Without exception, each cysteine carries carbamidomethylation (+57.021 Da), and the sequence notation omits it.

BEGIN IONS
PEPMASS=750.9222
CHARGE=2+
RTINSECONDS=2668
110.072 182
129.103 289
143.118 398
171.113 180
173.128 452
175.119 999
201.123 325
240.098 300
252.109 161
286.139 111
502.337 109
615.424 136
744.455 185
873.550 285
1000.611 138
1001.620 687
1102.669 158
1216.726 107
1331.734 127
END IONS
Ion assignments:
143.118  a(2)
171.113  b(2)
175.119  y(1)
286.139  b(3)
502.337  y(4)
615.424  y(5)
744.455  y(6)
1000.611  y(9)
Proposed sequence: VADNTGAKELLTIR (prob. 0.99)
Mods: none
Theoretical neutral mass: 1499.8308 Da
Mass error: -0.6 ppm
Intensity explained: 42%
Backbone bonds with an ion: 7 of 13
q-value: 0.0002

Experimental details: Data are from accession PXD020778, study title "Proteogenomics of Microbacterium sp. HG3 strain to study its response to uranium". The sample was sourced from Microbacterium sp. Sample conditions: strain: HG3. The proteins underwent trypsin digestion. Instrument for these spectra: Q Exactive HF.